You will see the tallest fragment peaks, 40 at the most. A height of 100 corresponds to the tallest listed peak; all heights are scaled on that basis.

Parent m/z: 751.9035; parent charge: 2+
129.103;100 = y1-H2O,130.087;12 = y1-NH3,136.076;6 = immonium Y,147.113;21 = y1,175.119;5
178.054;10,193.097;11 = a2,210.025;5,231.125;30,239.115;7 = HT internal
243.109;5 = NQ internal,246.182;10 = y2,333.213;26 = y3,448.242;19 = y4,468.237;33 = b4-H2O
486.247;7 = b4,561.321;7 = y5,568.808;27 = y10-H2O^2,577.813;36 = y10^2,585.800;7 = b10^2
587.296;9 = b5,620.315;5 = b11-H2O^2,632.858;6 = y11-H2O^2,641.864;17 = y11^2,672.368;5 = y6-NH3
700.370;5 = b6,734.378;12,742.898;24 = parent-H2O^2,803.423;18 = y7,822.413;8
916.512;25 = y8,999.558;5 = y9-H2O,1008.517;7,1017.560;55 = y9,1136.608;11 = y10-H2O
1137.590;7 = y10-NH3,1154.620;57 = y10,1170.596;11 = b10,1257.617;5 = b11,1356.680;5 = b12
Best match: GYKHTLNQIDSVK
Certainty: confident, 99%
PTMs: none | Molecular formula: C66H107N19O21 | Calculated monoisotopic mass: 1501.7889 Da | Precursor mass error: +2.4 ppm | Bonds covered: 10 of 12 | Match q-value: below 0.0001 | Protein match: Alpha-2-HS-glycoprotein (AHSG, P12763) | Protein positions: 55-67

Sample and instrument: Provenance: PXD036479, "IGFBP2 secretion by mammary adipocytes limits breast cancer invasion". Sample from Homo sapiens. Experimental condition: material: conditioned medium; extract: GFP-trap immunoprecipitation after DTBP cross-linking. The digestion used trypsin. The peptide ions were fragmented by HCD; the mass spectrometer was Q Exactive HF.